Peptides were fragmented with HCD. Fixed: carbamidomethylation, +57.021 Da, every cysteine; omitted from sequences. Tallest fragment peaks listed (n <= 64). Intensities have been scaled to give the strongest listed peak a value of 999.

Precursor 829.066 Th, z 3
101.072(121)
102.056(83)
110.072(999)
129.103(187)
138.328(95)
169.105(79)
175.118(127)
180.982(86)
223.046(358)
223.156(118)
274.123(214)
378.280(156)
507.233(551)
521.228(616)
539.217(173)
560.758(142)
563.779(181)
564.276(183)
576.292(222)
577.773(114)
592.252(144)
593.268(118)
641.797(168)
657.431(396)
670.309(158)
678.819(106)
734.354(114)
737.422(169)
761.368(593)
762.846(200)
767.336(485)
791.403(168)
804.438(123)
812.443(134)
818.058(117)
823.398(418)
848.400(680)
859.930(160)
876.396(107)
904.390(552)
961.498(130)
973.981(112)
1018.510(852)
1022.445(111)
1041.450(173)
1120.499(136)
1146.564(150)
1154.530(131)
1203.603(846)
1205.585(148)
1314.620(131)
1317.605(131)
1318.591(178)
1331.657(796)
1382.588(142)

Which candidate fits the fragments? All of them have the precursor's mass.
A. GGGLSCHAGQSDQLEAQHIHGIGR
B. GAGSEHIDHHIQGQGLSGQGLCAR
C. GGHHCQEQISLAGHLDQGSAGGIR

GAGSEHIDHHIQGQGLSGQGLCAR, listed as B.

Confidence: confident, 99%
Fragment annotation: 101.072 (a2) | 102.056 (E immonium) | 110.072 (H immonium) | 175.118 (y1) | 274.123 (int LC) | 521.228 (b10^2) | 539.217 (b6) | 576.292 (y5) | 577.773 (b11^2) | 641.797 (b12^2) | 670.309 (b13^2) | 734.354 (b14^2) | 761.368 (y7) | 762.846 (b15^2) | 767.336 (b8) | 791.403 (y15^2) | 823.398 (precursor-NH3^3) | 848.400 (y8) | 859.930 (y16^2) | 876.396 (a9) | 904.390 (b9) | 961.498 (y9) | 973.981 (y18^2) | 1018.510 (y10) | 1041.450 (b10) | 1120.499 (b22^2) | 1146.564 (y11) | 1154.530 (b11) | 1203.603 (y12) | 1205.585 (y23-H2O^2) | 1314.620 (y13-NH3) | 1331.657 (y13)